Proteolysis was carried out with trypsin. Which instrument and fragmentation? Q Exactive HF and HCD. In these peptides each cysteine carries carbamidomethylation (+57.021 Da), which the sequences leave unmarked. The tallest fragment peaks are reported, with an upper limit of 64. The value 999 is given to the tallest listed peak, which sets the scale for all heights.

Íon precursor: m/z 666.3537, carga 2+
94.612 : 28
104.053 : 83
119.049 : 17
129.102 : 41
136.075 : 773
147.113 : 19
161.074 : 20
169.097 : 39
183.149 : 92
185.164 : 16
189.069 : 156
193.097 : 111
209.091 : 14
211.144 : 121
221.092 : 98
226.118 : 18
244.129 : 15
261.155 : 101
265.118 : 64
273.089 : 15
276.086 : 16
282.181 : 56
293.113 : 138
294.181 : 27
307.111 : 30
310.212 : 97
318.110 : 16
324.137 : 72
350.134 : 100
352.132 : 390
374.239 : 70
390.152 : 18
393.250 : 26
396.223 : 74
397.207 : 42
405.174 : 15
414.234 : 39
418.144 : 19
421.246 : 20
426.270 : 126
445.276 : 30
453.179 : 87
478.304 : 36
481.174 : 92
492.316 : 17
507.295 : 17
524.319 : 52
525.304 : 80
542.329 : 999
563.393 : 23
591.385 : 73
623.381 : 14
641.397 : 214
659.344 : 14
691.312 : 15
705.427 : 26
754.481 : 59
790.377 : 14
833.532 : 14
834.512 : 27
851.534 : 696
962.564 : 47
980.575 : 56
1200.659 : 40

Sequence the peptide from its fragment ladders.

The 2+ precursor at m/z 666.3537 corresponds to a neutral mass of 1330.693 Da.

The y-ion series, read from the C-terminus, with a start of 19.018 (water plus a proton):
y1 147.113: +128.095 = K
y2 261.155: +114.042 = N
y3 374.239: +113.084 = L/I
y4 445.276: +71.037 = A
y5 542.329: +97.053 = P
y6 641.397: +99.068 = V
y7 754.481: +113.084 = L/I
y8 851.534: +97.053 = P
y9 980.575: +129.041 = E
y11 1200.659: +220.084 = a gap that could be G + Y
Delta mass, final y ion to intact peptide (MH+): 131.04 = M

b series, N-terminal residue first, counted from a proton (1.007):
b2 189.069: +188.062 = a gap that could be G + M, or S + T
b3 352.132: +163.063 = Y
b4 481.174: +129.042 = E
b6 691.312: +210.138 = a gap that could be L/I + P
b7 790.377: +99.065 = V

From b 189.069, y 1200.659 and the neutral mass: 57.02 = G

The peptide in the match is MGYEPIVPALNK, at 1330.696 Da by calculation. These steps cannot tell L from I.

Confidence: confident, 99%
Interpreted peaks: 104.053 is M immonium, 129.102 is y_1-H2O, 136.075 is Y immonium, 147.113 is y_1, 161.074 is a_2, 169.097 is internal PA, 183.149 is internal PI-CO, 189.069 is b_2, 193.097 is internal GY-CO, 211.144 is internal PI, 221.092 is internal GY, 244.129 is y_2-NH3, 261.155 is y_2, 265.118 is internal YE-CO, 282.181 is internal PAL, 293.113 is internal YE, 310.212 is internal PIV, 324.137 is a_3, 350.134 is internal GYE, 352.132 is b_3, 374.239 is y_3, 396.223 is internal PALN, 426.270 is y_8 2+, 445.276 is y_4, 453.179 is a_4, 478.304 is internal PIVPA, 481.174 is b_4, 525.304 is y_5-NH3, 542.329 is y_5, 591.385 is internal PIVPAL, 641.397 is y_6, 691.312 is b_6, 754.481 is y_7, 790.377 is b_7, 834.512 is y_8-NH3, 851.534 is y_8, 962.564 is y_9-H2O, 980.575 is y_9, 1200.659 is y_11